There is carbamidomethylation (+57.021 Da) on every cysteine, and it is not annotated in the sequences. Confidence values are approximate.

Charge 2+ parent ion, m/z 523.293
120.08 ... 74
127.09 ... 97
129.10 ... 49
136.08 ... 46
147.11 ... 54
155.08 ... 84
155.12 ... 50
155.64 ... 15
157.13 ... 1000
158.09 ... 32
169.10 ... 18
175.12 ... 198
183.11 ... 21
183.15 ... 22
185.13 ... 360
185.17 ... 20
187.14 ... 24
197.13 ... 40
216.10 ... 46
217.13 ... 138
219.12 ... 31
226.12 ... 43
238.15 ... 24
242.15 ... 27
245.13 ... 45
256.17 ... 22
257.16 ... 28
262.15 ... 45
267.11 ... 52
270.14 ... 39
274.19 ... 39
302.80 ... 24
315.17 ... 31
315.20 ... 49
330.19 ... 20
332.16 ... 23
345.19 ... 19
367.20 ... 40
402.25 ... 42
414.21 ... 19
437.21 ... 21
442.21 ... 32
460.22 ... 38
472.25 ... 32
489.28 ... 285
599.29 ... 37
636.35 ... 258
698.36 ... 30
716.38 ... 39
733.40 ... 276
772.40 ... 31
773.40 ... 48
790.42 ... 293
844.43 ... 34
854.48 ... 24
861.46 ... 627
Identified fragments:
y1: 175.12
y2: 274.19
y3: 402.25
y4: 489.28
y5: 636.35
y6: 733.40
y6++: 367.20
y7: 790.42
y8: 861.46
b2: 185.13
b3: 256.17
b8: 772.40
y1-NH3: 158.09
y2-NH3: 257.16
y4-NH3: 472.25
y6-NH3: 716.38
y7-NH3: 773.40
y8-NH3: 844.43
b3-H2O: 238.15
a2: 157.13
internal GP-CO: 127.09
internal GP: 155.08
internal SQ: 216.10
internal PF-CO: 217.13
internal AGP: 226.12
internal IAG: 242.15
internal PF: 245.13
internal SQV: 315.17
internal PFS: 332.16
internal PFSQ: 460.22
immonium F: 120.08
Proposed peptide: AIAGPFSQVR [99%]
PTMs: none
Chemical formula: C47H76N14O13
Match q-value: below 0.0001
Protein: 2-dehydro-3-deoxy-phosphogluconate aldolase (eda, B4EYS5)
Position in protein: 148-157
Protein's organism: Proteus mirabilis
Precursor neutral mass: 1044.571 Da

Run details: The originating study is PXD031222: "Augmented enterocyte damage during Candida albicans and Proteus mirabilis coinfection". Species listed for the study: Candida albicans and Proteus mirabilis HI4320. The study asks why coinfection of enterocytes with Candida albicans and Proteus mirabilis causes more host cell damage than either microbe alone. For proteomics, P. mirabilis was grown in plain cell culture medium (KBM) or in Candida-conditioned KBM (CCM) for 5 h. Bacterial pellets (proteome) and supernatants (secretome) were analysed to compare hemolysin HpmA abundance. The sample: strain: HI4320; medium: KBM cell culture medium; treatment: none (unconditioned medium); time: 5 h. The protein sample was treated with trypsin for digestion. The instrument was Q Exactive HF.